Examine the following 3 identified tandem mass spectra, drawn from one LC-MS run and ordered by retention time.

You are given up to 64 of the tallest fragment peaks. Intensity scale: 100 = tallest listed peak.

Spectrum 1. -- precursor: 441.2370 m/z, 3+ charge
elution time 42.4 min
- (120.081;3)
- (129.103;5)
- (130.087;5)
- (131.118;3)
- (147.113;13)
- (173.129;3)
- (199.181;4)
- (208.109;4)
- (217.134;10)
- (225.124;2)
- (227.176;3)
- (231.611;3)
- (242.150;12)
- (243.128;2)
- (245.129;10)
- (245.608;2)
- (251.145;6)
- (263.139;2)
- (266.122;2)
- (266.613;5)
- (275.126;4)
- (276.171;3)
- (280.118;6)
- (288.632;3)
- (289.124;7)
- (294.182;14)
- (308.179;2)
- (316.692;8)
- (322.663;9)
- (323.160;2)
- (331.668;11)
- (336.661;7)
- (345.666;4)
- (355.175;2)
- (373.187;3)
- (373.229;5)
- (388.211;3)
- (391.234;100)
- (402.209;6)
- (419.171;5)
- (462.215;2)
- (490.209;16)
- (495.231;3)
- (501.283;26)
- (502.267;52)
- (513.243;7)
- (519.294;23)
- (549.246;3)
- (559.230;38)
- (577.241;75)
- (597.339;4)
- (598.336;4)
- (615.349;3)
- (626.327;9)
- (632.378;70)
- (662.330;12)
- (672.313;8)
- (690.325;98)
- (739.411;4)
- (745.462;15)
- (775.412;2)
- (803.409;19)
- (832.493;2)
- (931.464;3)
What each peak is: y1 (147.113), y2 (294.182), y3 (391.234), y4 (519.294), y5 (632.378), y5 2+ (316.692), y6 (745.462), y7 (832.493), b3 (419.171), b4 (490.209), b4 2+ (245.608), b5 (577.241), b5 2+ (289.124), b6 (690.325), b6 2+ (345.666), b7 (803.409), b7 2+ (402.209), b8 (931.464), y1-H2O (129.103), y1-NH3 (130.087), y2-H2O (276.171), y4-H2O (501.283), y4-NH3 (502.267), y5-NH3 (615.349), y5-NH3 2+ (308.179), b3-CH4SO (355.175), b5-CH4SO (513.243), b5-H2O (559.230), b5-H2O 2+ (280.118), b6-CH4SO (626.327), b6-H2O (672.313), b6-H2O 2+ (336.661), b7-CH4SO (739.411), a4 (462.215), a5 (549.246), a6 (662.330), a7 (775.412), internal-LL-CO (199.181), internal-PF-CO (217.134), internal-LL (227.176), internal-LQ (242.150), internal-PF (245.129), internal-QPF (373.187), imm(F) (120.081)
Candidates, best first:
- M[Oxidation]RDASLLQPFK, 0.99
Share of listed intensity explained: 90%

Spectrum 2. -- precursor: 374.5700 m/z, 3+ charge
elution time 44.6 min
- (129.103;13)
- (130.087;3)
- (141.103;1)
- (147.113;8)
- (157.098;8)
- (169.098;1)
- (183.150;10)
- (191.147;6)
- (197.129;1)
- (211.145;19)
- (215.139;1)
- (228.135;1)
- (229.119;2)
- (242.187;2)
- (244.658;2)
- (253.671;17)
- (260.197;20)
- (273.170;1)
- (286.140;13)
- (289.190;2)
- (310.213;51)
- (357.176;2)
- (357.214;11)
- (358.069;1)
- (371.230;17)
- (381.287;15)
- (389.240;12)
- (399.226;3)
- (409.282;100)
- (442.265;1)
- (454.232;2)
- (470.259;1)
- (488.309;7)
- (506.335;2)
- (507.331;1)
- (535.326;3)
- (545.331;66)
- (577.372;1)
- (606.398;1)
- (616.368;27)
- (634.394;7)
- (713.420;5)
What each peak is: y1 (147.113), y2 (260.197), y3 (389.240), y4 (488.309), y4 2+ (244.658), y5 (545.331), y5 2+ (273.170), y6 (616.368), y7 (713.420), y7 2+ (357.214), b2 (211.145), b3 (310.213), b4 (409.282), b5 (506.335), b6 (577.372), b7 (634.394), y1-H2O (129.103), y1-NH3 (130.087), y2-H2O (242.187), y3-H2O (371.230), a2 (183.150), a4 (381.287), a7 (606.398), internal-PA-CO (141.103), internal-GV (157.098), internal-PA (169.098), internal-VP (197.129), internal-AGV (228.135), internal-VE (229.119), internal-GVE (286.140), internal-AGVE (357.176), internal-GVEL (399.226), internal-PAGVE (454.232)
Candidates, best first:
- PIVVPAGVELK, 0.99
Share of listed intensity explained: 93%

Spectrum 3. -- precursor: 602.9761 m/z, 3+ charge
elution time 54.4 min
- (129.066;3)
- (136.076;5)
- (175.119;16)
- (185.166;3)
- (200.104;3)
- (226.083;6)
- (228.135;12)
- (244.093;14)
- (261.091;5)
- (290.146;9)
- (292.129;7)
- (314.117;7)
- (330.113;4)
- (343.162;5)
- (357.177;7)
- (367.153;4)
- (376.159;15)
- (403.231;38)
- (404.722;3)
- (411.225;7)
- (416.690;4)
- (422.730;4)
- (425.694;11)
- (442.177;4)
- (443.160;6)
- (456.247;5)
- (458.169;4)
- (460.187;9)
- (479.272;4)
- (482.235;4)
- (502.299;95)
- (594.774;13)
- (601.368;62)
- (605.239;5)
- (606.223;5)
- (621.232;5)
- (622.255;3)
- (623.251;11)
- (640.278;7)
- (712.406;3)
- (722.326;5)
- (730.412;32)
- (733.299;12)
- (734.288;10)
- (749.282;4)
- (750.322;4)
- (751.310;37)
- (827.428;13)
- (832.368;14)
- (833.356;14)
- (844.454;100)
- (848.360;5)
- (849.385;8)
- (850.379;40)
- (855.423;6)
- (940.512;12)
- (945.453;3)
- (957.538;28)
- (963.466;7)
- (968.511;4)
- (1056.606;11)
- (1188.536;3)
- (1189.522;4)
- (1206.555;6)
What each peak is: y1 (175.119), y2 (290.146), y3 (403.231), y4 (502.299), y5 (601.368), y6 (730.412), y7 (844.454), y7 2+ (422.730), y8 (957.538), y8 2+ (479.272), y9 (1056.606), b2 (200.104), b4 (460.187), b5 (623.251), b6 (751.310), b7 (850.379), b8 (963.466), b10 (1206.555), y6-H2O (712.406), y7-NH3 (827.428), y8-NH3 (940.512), b3-NH3 (314.117), b4-H2O (442.177), b4-NH3 (443.160), b5-H2O (605.239), b5-NH3 (606.223), b6-H2O (733.299), b6-NH3 (734.288), b7-H2O (832.368), b7-NH3 (833.356), b8-H2O (945.453), b10-H2O (1188.536), b10-NH3 (1189.522), internal-NE-H2O (226.083), internal-QV (228.135), internal-NE (244.093), internal-MQ[Deamidated] (261.091), internal-YQ (292.129), internal-NEV (343.162), internal-LNE (357.177), internal-VLNE (456.247), imm(Y) (136.076)
Candidates, best first:
- QAMQ[Deamidated]YQVLNEVVIDR, 0.99
Share of listed intensity explained: 85%

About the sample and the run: The origin of the sample is Homo sapiens. Digest: trypsin. Frag. method: HCD.